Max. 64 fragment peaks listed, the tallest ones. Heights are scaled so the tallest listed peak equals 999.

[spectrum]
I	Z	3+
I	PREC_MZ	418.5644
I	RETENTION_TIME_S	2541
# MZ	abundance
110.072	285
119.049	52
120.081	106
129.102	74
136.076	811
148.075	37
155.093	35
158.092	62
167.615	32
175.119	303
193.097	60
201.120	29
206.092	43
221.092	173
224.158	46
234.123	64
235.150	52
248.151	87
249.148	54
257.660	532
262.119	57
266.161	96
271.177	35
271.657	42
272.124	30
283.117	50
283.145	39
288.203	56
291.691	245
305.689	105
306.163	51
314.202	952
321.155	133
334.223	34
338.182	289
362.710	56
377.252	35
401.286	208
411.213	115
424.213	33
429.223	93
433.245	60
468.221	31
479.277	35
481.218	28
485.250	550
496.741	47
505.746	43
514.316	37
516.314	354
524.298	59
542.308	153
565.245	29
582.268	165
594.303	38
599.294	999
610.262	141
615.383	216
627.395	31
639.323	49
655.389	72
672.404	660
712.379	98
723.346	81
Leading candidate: HKYLINFYR
Estimated confidence: 99%
Modified residues: none
Formula: C61H88N16O13
Calculated monoisotopic mass: 1252.6717 Da
Precursor error: -0.2 ppm
Matched intensity: 49%
Protein: Testis-specific serine/threonine-protein kinase 4 (TSSK4, Q6SA08)
Observed mass: 1252.671 Da
Residues the ladder does not order: H1-K2
Marked peaks: 110.072 (imm H), 120.081 (imm F), 136.076 (imm Y), 158.092 (y1-NH3), 175.119 (y1), 234.123 (NF-CO internal), 248.151 (b2-H2O), 262.119 (NF internal), 266.161 (b2), 271.657 (b4²⁺), 321.155 (y2-NH3), 338.182 (y2), 411.213 (b3-H2O), 429.223 (b3), 468.221 (y3-NH3), 485.250 (y3), 514.316 (a4), 524.298 (b4-H2O), 542.308 (b4), 582.268 (y4-NH3), 599.294 (y4), 627.395 (a5), 655.389 (b5), 712.379 (y5)

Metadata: The analysed material came from Homo sapiens. Protease for the digest: trypsin. The peptide ions were fragmented by HCD.